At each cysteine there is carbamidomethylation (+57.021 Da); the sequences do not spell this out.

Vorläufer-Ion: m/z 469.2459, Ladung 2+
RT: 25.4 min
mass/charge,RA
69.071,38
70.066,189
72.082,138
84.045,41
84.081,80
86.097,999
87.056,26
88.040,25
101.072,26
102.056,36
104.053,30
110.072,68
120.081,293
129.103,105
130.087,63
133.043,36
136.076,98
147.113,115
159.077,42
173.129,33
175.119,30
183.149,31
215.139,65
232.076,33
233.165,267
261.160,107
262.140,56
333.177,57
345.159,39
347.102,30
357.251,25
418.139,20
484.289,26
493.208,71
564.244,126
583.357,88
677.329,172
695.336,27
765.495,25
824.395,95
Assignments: 84.081 = imm. K-NH3, 86.097 = imm. L/I, 88.040 = imm. D, 120.081 = imm. F, 129.103 = y1-H2O, 130.087 = y1-NH3, 133.043 = imm. C(cam), 147.113 = y1, 232.076 = int(AC), 233.165 = a2, 261.160 = b2, 262.140 = y2, 333.177 = y3, 345.159 = int(IAC), 347.102 = int(CAD), 418.139 = int(ACAD), 493.208 = y4, 564.244 = y5, 677.329 = y6, 824.395 = y7
Shortlist: {"IFIACADK": "99%"}
Chemical formula: C42H68N10O12S
Mass error: +3.6 ppm
Bonds covered: 7 of 7
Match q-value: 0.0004
Observed mass: 936.477 Da
Residues the ladder does not order: none

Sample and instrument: Protease: trypsin. Note that fragmentation was by HCD.